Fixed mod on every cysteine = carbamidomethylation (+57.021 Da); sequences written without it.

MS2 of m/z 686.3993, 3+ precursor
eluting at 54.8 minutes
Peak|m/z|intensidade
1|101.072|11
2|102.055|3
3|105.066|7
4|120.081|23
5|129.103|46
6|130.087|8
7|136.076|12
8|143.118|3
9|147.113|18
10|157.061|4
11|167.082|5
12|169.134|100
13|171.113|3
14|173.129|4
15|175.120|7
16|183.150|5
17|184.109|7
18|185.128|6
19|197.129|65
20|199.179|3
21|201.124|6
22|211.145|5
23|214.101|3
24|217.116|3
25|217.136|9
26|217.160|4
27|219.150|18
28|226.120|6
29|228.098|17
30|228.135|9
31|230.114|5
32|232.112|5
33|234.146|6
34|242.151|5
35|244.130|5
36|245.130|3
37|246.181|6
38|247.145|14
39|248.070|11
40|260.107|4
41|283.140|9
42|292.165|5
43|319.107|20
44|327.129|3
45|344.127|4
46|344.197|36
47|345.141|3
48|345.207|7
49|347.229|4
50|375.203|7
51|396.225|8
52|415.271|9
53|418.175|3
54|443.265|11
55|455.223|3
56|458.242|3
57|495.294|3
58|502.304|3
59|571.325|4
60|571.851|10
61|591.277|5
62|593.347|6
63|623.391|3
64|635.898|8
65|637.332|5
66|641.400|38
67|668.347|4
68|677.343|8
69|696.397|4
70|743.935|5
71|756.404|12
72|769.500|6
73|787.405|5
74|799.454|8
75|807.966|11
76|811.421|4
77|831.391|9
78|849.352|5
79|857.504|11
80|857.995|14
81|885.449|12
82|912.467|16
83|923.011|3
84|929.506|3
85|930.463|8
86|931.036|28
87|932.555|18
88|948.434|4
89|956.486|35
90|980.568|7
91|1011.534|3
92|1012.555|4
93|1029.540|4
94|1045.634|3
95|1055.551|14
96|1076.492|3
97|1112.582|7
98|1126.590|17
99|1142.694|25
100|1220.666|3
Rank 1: PVFVQTDKPIYKPGQIVK
Confidence: very high
Modifications: none
Mass error: +1.9 ppm
Backbone bonds with an ion: 13 of 17
Observed mass: 2056.176 Da
Cleavage: one end was not made by the enzyme
Residues the ladder does not order: T6-D7, P13-I16
Labelled peaks:
mz,ion
169.134,a(2)
197.129,b(2)
129.103,y(1)-H2O
641.400,y(6)
344.197,b(3)
931.036,y(16)^2
1142.694,y(10)
120.081,Imm-F
147.113,y(1)
932.555,y(8)
219.150,int VF-CO
247.145,int VF
136.076,Imm-Y
807.966,y(14)^2
857.504,y(15)^2
443.265,b(4)
101.072,Imm-Q
571.851,y(10)^2
415.271,a(4)
228.135,int VQ
283.140,int PGQ
799.454,y(14)-NH3^2
130.087,y(1)-NH3
635.898,y(11)^2
396.225,int PGQI
980.568,y(17)^2
375.203,int FVQ
769.500,y(7)
246.181,y(2)
183.150,int PI-CO
244.130,int DK
242.151,int QI
743.935,y(13)^2
787.405,b(7)
230.114,int QT
292.165,int YK
211.145,int PI
571.325,b(5)
1012.555,b(9)
1045.634,y(9)
495.294,int PGQIV
345.141,int QTD
502.304,int KPIY
327.129,int QTD-H2O

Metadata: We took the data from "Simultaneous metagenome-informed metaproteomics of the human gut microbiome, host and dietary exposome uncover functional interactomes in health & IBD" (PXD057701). Species in the dataset: Homo sapiens and Mus musculus. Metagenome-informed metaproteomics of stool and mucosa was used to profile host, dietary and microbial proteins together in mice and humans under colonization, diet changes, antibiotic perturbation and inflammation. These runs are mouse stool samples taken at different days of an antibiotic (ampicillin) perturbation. Protein digestion was performed with trypsin. Acquired with HCD fragmentation.